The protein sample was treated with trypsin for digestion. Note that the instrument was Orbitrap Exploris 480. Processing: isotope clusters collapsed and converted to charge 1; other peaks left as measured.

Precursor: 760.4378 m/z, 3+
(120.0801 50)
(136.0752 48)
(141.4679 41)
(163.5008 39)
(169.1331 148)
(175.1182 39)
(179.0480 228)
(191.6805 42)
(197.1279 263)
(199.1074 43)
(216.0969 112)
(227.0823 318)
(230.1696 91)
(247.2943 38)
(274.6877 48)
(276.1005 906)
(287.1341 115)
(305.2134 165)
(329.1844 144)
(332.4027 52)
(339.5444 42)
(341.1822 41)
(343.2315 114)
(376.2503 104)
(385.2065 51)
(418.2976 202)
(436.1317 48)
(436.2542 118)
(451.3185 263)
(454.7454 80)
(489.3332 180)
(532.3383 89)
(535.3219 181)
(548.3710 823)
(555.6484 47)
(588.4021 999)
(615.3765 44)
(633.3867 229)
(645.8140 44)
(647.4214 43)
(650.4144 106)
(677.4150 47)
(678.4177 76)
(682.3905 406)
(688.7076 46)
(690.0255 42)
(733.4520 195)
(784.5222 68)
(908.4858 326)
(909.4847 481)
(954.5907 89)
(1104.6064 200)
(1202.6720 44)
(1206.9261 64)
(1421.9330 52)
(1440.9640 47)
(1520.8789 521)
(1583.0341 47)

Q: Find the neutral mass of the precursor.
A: M = (m/z − 1.00728) × 3 = 2278.292 Da.

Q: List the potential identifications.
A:
#1 [TMTpro]-MVFPEPVISQAVEPK[TMTpro] (0.99)

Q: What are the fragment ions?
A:
451.3185  y1 +K[TMTpro]
548.3710  y2 +P
274.6877  y2²⁺
677.4150  y3 +E
436.2542  b1 +[TMTpro]-M
535.3219  b2 +V
682.3905  b3 +F
908.4858  b5 +PE
1104.6064  b7 +PV
287.1341  internal SQA
120.0801  immonium F
305.2134  tag ion